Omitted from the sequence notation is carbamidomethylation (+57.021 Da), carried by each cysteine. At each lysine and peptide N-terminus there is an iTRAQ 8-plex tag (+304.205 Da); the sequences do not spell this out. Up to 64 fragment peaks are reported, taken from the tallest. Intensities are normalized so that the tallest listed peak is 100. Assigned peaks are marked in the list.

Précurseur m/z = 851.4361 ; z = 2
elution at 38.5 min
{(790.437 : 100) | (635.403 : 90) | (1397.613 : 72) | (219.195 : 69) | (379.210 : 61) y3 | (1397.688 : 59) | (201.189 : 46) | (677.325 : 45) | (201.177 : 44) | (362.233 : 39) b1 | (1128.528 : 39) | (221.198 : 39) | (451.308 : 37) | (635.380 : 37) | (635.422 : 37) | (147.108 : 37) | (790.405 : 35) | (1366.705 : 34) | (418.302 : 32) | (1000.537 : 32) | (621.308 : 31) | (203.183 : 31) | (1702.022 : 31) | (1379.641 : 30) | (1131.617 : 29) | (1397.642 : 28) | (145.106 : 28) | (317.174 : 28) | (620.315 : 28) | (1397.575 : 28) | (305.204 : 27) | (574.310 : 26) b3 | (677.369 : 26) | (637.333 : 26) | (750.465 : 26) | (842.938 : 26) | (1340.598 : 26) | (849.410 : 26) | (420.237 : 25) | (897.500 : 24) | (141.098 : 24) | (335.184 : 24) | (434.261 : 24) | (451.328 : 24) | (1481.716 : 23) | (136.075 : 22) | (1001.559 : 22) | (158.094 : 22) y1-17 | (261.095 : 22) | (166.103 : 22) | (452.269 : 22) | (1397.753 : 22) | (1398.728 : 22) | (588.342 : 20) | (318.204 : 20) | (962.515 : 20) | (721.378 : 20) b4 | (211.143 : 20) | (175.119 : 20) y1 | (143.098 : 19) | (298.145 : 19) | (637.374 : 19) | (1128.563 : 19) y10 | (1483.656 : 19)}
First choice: GPDFTPAFADFGR
Estimated confidence: 90%
Competing matches: none found
Formula: C72[13C]7H112N19[15N]O22 | Calculated monoisotopic mass: 1700.8465 Da | Error: +6.5 ppm | Protein's organism: Felis catus | Measured neutral mass: 1700.858 Da | Residues the ladder does not order: P2-D3, T5-D10, F11-G12

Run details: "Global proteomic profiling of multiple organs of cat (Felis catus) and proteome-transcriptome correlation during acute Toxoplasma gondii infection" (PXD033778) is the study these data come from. This one is from Felis catus. Experimental condition: time: 7 days post-infection. Proteolytic enzyme: trypsin. Measurements were performed with TripleTOF 5600 as the instrument.